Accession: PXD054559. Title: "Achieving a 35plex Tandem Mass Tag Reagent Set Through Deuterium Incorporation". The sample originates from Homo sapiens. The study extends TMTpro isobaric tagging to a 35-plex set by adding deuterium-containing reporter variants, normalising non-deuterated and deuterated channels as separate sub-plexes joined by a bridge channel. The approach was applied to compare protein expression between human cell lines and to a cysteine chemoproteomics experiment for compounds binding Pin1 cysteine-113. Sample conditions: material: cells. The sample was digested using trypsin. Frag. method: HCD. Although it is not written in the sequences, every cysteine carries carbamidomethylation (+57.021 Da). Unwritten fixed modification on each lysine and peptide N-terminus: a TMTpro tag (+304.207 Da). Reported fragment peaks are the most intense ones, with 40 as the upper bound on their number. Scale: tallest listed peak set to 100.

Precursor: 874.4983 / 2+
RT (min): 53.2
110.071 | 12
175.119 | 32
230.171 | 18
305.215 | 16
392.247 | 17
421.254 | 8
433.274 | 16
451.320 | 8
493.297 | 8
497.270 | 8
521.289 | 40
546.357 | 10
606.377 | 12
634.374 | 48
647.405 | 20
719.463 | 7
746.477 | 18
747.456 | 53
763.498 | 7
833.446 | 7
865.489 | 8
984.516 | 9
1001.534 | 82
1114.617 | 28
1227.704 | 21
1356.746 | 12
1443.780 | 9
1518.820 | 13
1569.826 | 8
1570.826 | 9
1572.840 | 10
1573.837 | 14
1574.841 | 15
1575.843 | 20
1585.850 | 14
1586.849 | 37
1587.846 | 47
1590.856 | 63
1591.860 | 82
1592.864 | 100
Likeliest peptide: SEILPASLQSATAR
Confidence: high, 90%
Mass error: +1.1 ppm
Bond coverage: 6 of 13
Protein match: Nuclear receptor coactivator 1 (NCOA1, Q15788)
Organism: Homo sapiens
Fragment annotation:
mz,ion
175.119,y1
833.446,y8
1001.534,y10
1114.617,y11
1227.704,y12
1356.746,y13
392.247,b1
521.289,b2
634.374,b3
747.456,b4
984.516,y10-NH3
493.297,a2
606.377,a3
719.463,a4
865.489,parent-H2O^2
497.270,internal PASLQ
305.215,cleaved tag